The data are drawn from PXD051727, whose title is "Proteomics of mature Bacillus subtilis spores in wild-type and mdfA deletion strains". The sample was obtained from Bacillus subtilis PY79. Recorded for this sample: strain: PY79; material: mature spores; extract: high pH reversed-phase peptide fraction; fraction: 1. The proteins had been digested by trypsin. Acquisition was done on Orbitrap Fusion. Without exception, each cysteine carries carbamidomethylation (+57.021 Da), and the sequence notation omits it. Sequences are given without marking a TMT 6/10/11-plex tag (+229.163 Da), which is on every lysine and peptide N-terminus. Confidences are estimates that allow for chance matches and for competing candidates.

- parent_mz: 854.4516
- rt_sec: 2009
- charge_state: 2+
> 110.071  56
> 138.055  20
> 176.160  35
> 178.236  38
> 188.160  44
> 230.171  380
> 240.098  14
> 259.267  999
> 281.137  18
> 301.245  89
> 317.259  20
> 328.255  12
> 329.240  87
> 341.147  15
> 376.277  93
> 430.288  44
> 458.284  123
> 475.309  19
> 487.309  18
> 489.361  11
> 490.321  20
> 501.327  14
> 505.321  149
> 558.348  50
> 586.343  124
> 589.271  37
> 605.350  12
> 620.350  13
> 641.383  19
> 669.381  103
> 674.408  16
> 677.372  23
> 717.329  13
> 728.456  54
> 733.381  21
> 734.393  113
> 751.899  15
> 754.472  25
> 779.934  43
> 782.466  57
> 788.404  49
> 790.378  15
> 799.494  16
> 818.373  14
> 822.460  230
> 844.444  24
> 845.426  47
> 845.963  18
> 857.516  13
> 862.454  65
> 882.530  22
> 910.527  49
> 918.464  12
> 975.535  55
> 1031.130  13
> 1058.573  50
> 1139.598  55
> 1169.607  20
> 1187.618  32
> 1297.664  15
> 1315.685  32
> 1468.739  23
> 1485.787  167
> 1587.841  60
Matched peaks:
| m/z | ion |
|---|---|
| 230.171 | tag ion |
| 301.245 | a(1) |
| 329.240 | b(1) |
| 376.277 | y(1) |
| 430.288 | a(2) |
| 458.284 | b(2) |
| 487.309 | y(2)-H2O |
| 505.321 | y(2) |
| 558.348 | a(3) |
| 586.343 | b(3) |
| 620.350 | y(3) |
| 669.381 | b(4)-CH4SO |
| 677.372 | y(4) |
| 733.381 | b(4) |
| 734.393 | y(5) |
| 782.466 | b(5)-CH4SO |
| 822.460 | parent-CH4SO(2+) |
| 844.444 | y(6)-H2O |
| 845.426 | y(6)-NH3 |
| 862.454 | y(6) |
| 910.527 | b(6)-CH4SO |
| 975.535 | y(7) |
| 1058.573 | y(8)-CH4SO |
| 1139.598 | b(9)-CH4SO |
| 1315.685 | y(10)-CH4SO |
Putative peptide: VEQM[+15.9949]IQGGDEK, probability 0.99
Mods: oxidation on M4
Molecular formula: C66[13C]8H124N16[15N]2O25S
Precursor mass error: -1.7 ppm
Explained intensity: 50%
Cleavages seen: 10 of 10
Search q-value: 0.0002
Protein: Probable butyrate kinase (buk, P54532)
Residues the ladder does not order: none